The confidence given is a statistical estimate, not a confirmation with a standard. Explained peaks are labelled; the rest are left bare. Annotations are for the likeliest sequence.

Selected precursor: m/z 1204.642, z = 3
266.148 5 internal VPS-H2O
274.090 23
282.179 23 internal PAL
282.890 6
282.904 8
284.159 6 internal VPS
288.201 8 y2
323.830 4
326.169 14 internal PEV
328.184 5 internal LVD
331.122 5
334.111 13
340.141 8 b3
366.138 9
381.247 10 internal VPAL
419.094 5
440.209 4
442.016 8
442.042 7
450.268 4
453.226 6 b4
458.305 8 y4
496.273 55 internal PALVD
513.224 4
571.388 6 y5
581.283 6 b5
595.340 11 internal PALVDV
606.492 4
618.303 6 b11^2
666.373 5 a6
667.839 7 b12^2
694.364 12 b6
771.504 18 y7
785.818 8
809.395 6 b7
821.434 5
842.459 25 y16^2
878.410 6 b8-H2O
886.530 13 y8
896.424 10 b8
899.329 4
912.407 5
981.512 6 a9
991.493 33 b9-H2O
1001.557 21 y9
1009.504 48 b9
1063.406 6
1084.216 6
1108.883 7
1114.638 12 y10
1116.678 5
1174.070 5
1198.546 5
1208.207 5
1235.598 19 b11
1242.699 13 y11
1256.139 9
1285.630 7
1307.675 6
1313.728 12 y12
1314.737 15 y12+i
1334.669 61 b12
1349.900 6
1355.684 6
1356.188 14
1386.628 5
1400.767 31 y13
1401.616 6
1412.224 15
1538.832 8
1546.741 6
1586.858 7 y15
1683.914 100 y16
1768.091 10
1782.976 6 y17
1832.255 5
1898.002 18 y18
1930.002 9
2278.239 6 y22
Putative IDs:
- AMHIQLDSLPEVPALVDVPSVSAQLDDSLLGLLR, probability 0.90
Formula: C160H267N41O51S | Monoisotopic mass: 3610.9280 Da | Bonds covered: 23 of 33 | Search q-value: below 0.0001 | Measured neutral mass: 3610.904 Da | Order not fixed by the main ion series: A1-H3, P10-E11, P13-V16, S20-V21, S28-L29, G31-L32, L33-R34

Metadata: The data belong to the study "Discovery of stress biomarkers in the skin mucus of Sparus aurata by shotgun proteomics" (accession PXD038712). In terms of species, the sample is from Sparus aurata. Sample details: material: skin mucus; treatment: hypoxia. Digested with trypsin. Measured on Q Exactive.